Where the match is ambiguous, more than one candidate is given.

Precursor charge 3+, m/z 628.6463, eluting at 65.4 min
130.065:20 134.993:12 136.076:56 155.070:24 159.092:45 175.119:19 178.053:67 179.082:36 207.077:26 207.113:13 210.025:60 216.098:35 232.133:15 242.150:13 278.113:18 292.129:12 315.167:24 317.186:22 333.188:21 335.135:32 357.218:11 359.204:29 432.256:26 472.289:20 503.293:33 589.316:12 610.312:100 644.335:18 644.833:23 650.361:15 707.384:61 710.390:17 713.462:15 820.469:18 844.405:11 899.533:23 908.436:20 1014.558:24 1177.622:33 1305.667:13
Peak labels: imm. Y 136.076, a1 179.082, y10 1177.622, b3 335.135, y3 359.204, b1 207.077, y9 1014.558, y8 899.533, y11-NH3^2 644.833, y4 472.289, y1 175.119, y11-H2O^2 644.335, b2 278.113, y6 713.462, y11 1305.667, y10^2 589.316
Leading candidate: [+43.0058]-YAGMLQYDGELKLPSR
ID confidence: strong, 85%
Chemical formula: C83H130N22O26S; Theoretical neutral mass: 1882.9247 Da; Explained intensity: 36%; Bond coverage: 11 of 15; Measured neutral mass: 1882.917 Da

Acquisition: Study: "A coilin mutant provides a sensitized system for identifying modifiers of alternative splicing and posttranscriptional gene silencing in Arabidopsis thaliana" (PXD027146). Sampled organism(s): Arabidopsis thaliana. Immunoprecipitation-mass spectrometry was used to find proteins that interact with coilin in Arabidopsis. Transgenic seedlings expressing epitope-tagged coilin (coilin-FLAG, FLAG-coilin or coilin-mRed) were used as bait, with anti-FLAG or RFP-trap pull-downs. Experimental condition: strain: Col-0; material: seedlings; time: 2 weeks old. Cleaved with trypsin. Recorded with HCD fragmentation (instrument: Q Exactive).